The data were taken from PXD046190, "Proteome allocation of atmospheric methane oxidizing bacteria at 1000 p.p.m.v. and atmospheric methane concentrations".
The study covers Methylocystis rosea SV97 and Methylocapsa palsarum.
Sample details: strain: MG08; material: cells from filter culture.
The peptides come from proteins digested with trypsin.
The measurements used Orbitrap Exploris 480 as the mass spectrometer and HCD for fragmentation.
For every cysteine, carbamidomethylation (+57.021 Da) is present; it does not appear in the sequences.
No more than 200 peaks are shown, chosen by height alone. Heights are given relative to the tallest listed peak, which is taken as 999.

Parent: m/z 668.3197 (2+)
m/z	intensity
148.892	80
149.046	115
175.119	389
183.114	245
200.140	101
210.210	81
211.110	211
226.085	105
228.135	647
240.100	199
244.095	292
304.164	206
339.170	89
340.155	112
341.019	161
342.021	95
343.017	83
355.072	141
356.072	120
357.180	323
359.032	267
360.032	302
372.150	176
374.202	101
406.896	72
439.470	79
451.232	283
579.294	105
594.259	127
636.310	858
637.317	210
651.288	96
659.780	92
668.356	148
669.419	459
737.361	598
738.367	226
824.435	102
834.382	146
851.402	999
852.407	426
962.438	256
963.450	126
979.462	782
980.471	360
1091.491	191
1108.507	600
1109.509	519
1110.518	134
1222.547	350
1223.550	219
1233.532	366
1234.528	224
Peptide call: INEQNTGQFER, 0.99
Mods: none
Formula: C55H86N18O21
Precursor mass error: +2.5 ppm
Bonds covered: 10 of 10
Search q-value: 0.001
Residues whose order the peaks leave open: none
Fragment annotation: 175.119 (y1), 200.140 (a2), 211.110 (b2-NH3), 226.085 (int NE-H2O), 228.135 (b2), 244.095 (int NE), 304.164 (y2), 339.170 (b3-H2O), 340.155 (b3-NH3), 357.180 (b3), 372.150 (int NEQ), 451.232 (y3), 579.294 (y4), 636.310 (y5), 637.317 (y5 13C), 737.361 (y6), 738.367 (y6 13C), 834.382 (y7-NH3), 851.402 (y7), 852.407 (y7 13C), 962.438 (y8-NH3), 963.450 (y8-NH3 13C), 979.462 (y8), 980.471 (y8 13C), 1091.491 (y9-NH3), 1108.507 (y9), 1109.509 (y9 13C), 1110.518 (y9 13C2), 1222.547 (y10), 1223.550 (y10 13C)